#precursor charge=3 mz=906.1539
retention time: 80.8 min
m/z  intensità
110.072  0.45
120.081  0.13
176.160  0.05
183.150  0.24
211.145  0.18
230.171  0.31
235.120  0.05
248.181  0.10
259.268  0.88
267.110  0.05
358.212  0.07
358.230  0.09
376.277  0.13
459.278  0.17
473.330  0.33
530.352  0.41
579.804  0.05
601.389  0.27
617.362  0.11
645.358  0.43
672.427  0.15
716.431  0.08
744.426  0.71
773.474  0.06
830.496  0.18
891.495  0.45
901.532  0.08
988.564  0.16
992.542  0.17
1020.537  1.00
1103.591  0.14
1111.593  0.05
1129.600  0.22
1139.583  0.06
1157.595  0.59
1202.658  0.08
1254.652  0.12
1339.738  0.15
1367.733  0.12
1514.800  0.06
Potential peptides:
1. [TMT6plex]-QTWVFEHPIFVN[Deamidated]SAGTAAGPK[TMT6plex] - high, 99%
PTMs: a TMT 6/10/11-plex tag on the N-terminus, deamidation on N12 and a TMT 6/10/11-plex tag on K21
Calculated mass: 2715.4426 Da
Precursor mass error: -1.0 ppm
Bonds covered: 20 of 20
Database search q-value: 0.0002
Protein match: Stage V sporulation protein AD (spoVAD, P40869)
Residues: 7-27
Taxon: Bacillus subtilis
Identified fragments:
376.28	y1
473.33	y2
530.35	y3
601.39	y4
672.43	y5
773.47	y6
830.50	y7
901.53	y8
988.56	y9
1103.59	y10
1202.66	y11
1129.60	y19(2+)
358.23	b1
459.28	b2
645.36	b3
744.43	b4
891.50	b5
1020.54	b6
1157.60	b7
1254.65	b8
1367.73	b9
1514.80	b10
1139.58	b7-H2O
617.36	a3
716.43	a4
992.54	a6
1339.74	a9
183.15	int(PI-CO)
211.15	int(PI)
235.12	int(HP)
267.11	int(EH)
358.21	int(PIF)
110.07	immonium H
120.08	immonium F
230.17	cleaved tag

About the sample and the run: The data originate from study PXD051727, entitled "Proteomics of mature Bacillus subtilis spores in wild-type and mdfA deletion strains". The sample analysed here came from Bacillus subtilis PY79. Sample details: strain: PY79; material: mature spores; extract: high pH reversed-phase peptide fraction; fraction: 6. Protease used: trypsin. Note that the instrument was Orbitrap Fusion.